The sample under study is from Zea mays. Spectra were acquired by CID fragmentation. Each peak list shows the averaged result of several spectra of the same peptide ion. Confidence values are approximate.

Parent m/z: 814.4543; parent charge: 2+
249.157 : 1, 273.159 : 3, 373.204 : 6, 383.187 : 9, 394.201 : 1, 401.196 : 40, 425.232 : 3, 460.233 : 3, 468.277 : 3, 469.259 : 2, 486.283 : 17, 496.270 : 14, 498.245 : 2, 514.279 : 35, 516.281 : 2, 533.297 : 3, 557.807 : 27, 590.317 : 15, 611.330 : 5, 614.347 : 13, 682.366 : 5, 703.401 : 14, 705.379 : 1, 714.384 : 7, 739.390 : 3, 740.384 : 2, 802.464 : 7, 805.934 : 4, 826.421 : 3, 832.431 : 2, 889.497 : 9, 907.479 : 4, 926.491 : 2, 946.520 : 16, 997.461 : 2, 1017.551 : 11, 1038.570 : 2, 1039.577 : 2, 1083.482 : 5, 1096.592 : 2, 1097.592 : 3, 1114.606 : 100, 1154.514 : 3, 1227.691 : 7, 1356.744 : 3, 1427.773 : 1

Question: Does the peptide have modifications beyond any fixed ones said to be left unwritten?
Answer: Negative.

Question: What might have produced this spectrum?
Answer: SLAELPAGSVIGSASLR
Confidence in the match: 0.99

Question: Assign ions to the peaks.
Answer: y12 (1114.606) | b4 (401.196) | b5 (514.279) | y12^2+ (557.807) | a5 (486.283) | y10 (946.520) | y6 (590.317) | y7 (703.401) | b5-H2O (496.270) | y13^2+ (614.347) | y11 (1017.551) | y9 (889.497) | b4-H2O (383.187) | y8 (802.464) | y13 (1227.691) | y15^2+ (714.384) | a4 (373.204) | b7 (682.366) | b6 (611.330) | p-NH3^2+ (805.934) | b10-H2O (907.479) | b9 (826.421) | y5 (533.297) | b8 (739.390) | y12-NH3 (1097.592) | y14 (1356.744) | b11 iso1 (1039.577) | y12-H2O (1096.592) | b8 iso1 (740.384) | b11 (1038.570) | y15-H2O^2+ (705.379) | y15 (1427.773)

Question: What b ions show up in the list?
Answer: b4, b5, b6, b7, b8, b9 and b11.

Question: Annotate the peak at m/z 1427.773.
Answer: That peak, m/z 1427.773, is y15: the last 15 residues (AELPAGSVIGSASLR), charge 1+.

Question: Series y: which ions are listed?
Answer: y5, y6, y7, y8, y9, y10, y11, y12, y13, y14 and y15.

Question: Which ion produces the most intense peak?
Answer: That's y12 at m/z 1114.606, in other words the last 12 residues (PAGSVIGSASLR), charge 1+.